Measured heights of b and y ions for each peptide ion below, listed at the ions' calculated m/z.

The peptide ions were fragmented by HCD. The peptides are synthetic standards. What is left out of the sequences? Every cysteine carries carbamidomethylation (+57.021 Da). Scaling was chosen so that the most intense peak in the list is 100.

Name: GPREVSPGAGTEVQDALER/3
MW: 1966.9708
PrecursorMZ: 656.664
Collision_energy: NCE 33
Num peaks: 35
155.081 7 b(2)
175.119 18 y(1)
304.162 14 y(2)
311.183 1 b(3)
362.193 5 b(7)++
390.704 10 b(8)++
415.722 4 y(7)++
417.246 12 y(3)
426.222 20 b(9)++
440.225 4 b(4)
454.733 13 b(10)++
488.283 44 y(4)
505.257 13 b(11)++
539.294 13 b(5)
569.778 12 b(12)++
603.310 57 y(5)
619.312 4 b(13)++
626.326 57 b(6)
671.833 9 y(13)++
715.350 5 y(14)++
723.378 2 b(7)
731.368 100 y(6)
776.374 1 b(16)++
780.400 32 b(8)
830.437 78 y(7)
851.437 40 b(9)
908.458 24 b(10)
959.479 39 y(8)
1009.506 6 b(11)
1060.527 12 y(9)
1117.548 19 y(10)
1138.549 22 b(12)
1188.585 2 y(11)
1237.617 3 b(13)
1245.607 5 y(12)

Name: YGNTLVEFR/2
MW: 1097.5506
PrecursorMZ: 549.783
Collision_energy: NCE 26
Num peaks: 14
175.119 4 y(1)
221.092 20 b(2)
322.187 19 y(2)
335.135 18 b(3)
436.183 13 b(4)
439.740 3 y(7)++
451.230 33 y(3)
549.267 9 b(5)
550.298 100 y(4)
648.335 2 b(6)
663.382 55 y(5)
764.430 34 y(6)
878.473 25 y(7)
935.495 37 y(8)

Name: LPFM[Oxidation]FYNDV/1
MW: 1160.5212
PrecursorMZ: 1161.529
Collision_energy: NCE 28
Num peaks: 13
211.144 20 b(2)
347.156 10 y(3)
358.213 30 b(3)
505.248 100 b(4)
510.219 10 y(4)
652.316 84 b(5)
657.288 15 y(5)
804.323 23 y(6)
815.380 66 b(6)
929.423 52 b(7)
951.392 10 y(7)
1044.450 78 b(8)
1048.444 52 y(8)

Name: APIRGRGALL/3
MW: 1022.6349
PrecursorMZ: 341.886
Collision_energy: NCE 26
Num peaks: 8
132.102 16 y(1)
265.176 6 y(5)++
354.717 9 b(7)++
371.738 3 y(7)++
390.235 26 b(8)++
428.280 21 y(8)++
446.777 37 b(9)++
476.806 100 y(9)++

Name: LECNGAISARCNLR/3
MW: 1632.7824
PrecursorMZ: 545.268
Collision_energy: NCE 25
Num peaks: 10
243.134 18 b(2)
403.165 4 b(3)
438.727 4 y(7)++
495.269 4 y(8)++
530.788 2 y(9)++
536.764 6 b(10)++
559.298 11 y(10)++
616.320 22 y(11)++
696.335 100 y(12)++
760.856 23 y(13)++

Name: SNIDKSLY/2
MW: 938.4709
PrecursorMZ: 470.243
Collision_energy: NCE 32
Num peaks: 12
182.081 81 y(1)
202.082 100 b(2)
295.165 4 y(2)
315.166 7 b(3)
382.197 2 y(3)
430.193 8 b(4)
510.292 18 y(4)
558.288 5 b(5)
625.319 44 y(5)
645.320 16 b(6)
738.403 23 y(6)
758.404 3 b(7)

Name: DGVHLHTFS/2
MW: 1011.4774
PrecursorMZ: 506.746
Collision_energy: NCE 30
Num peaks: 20
106.050 13 y(1)
173.056 9 b(2)
253.118 50 y(2)
272.124 7 b(3)
330.167 35 b(6)++
354.166 6 y(3)
371.188 34 y(6)++
380.690 100 b(7)++
409.183 27 b(4)
420.722 6 y(7)++
449.233 27 y(8)++
454.225 32 b(8)++
491.225 19 y(4)
522.267 29 b(5)
604.309 12 y(5)
659.326 43 b(6)
741.368 25 y(6)
760.374 38 b(7)
840.436 2 y(7)
907.442 3 b(8)

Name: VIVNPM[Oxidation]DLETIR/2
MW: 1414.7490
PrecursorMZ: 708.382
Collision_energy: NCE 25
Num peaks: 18
175.119 5 y(1)
213.160 65 b(2)
288.203 2 y(2)
312.228 21 b(3)
389.251 5 y(3)
426.271 17 b(4)
447.223 1 y(7)++
495.750 100 y(8)++
518.293 6 y(4)
552.771 32 y(9)++
602.306 16 y(10)++
631.377 5 y(5)
658.848 4 y(11)++
746.404 4 y(6)
893.440 3 y(7)
990.492 75 y(8)
1104.535 33 y(9)
1203.604 23 y(10)

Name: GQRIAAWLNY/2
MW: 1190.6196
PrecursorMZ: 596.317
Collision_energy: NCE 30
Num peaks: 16
182.081 24 y(1)
186.087 2 b(2)
296.124 49 y(2)
342.188 7 b(3)
392.217 16 b(7)++
409.208 7 y(3)
448.759 9 b(8)++
455.272 5 b(4)
505.780 4 b(9)++
526.310 18 b(5)
595.287 2 y(4)
597.347 44 b(6)
783.426 100 b(7)
896.510 88 b(8)
1006.547 2 y(8)
1010.553 21 b(9)

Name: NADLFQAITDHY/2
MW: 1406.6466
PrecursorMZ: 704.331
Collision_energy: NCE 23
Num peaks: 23
186.087 70 b(2)
301.114 46 b(3)
319.140 6 y(2)
414.198 50 b(4)
434.167 8 y(3)
497.735 4 y(8)++
535.215 53 y(4)
554.277 2 y(9)++
561.267 26 b(5)
611.791 4 y(10)++
613.794 6 b(11)++
647.309 6 y(11)++
648.299 31 y(5)
689.325 14 b(6)
719.336 48 y(6)
760.362 16 b(7)
847.394 66 y(7)
873.446 17 b(8)
974.494 2 b(9)
994.463 100 y(8)
1089.521 1 b(10)
1107.547 33 y(9)
1222.574 57 y(10)

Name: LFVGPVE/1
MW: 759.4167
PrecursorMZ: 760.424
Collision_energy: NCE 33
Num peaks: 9
148.060 3 y(1)
247.129 19 y(2)
261.160 61 b(2)
344.182 100 y(3)
360.228 4 b(3)
401.203 100 y(4)
417.250 5 b(4)
500.271 28 y(5)
514.302 6 b(5)

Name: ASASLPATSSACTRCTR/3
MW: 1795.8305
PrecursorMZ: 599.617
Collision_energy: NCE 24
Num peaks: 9
159.076 2 b(2)
317.146 2 b(4)
430.230 4 b(5)
635.785 2 y(11)++
684.311 100 y(12)++
740.853 8 y(13)++
784.369 15 y(14)++
819.888 12 y(15)++
863.404 1 y(16)++